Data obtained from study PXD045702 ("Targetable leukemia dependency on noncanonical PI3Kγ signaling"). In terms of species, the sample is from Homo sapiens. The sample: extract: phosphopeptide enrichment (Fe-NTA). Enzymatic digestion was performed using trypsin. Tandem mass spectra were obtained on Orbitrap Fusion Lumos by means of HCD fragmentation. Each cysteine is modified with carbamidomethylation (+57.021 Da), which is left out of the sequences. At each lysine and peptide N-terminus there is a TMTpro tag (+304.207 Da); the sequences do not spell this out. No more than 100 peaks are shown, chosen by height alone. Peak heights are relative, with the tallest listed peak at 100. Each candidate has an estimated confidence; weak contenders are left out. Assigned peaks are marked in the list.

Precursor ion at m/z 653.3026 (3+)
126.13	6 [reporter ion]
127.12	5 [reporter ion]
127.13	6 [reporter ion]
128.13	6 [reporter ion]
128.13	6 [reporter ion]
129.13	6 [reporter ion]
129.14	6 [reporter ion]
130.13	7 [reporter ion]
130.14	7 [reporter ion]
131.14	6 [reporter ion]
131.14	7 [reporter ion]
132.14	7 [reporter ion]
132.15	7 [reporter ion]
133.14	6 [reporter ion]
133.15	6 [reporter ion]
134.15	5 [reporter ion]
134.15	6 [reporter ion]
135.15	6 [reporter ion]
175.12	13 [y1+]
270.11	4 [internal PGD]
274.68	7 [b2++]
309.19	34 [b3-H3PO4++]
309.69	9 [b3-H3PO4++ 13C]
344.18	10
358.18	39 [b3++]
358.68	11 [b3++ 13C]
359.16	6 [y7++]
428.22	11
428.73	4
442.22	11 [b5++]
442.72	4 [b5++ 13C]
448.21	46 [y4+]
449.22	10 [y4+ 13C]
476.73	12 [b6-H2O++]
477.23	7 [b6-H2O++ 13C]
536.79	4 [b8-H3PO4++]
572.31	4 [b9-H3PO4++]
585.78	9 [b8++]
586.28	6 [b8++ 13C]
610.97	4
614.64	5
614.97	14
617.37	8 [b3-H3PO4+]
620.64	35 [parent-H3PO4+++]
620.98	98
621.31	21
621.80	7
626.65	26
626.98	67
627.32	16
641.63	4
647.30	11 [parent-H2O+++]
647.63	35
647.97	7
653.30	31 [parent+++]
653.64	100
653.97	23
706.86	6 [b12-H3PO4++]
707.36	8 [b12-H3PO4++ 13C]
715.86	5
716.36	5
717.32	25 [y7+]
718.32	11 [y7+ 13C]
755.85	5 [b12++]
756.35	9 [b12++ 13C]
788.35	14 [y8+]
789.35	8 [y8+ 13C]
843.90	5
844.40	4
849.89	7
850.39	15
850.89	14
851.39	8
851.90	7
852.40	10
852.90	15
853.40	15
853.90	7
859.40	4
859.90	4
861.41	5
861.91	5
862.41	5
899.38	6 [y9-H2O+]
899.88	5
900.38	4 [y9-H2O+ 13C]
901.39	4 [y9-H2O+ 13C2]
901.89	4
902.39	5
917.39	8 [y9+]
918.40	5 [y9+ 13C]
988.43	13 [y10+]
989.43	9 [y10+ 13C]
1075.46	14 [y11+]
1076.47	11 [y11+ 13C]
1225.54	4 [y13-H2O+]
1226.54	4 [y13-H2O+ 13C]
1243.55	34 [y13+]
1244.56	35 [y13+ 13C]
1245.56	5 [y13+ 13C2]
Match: SRS[Phospho]PASAEAPGDSGER - confident
Cleavages seen: 9 of 15
Protein match: Zinc finger protein 511 (ZNF511, Q8NB15)
Residues: 183-198
Observed mass: 1956.886 Da
Order taken from the database: S1-R2, P4-A5, P10-D12, S13-E15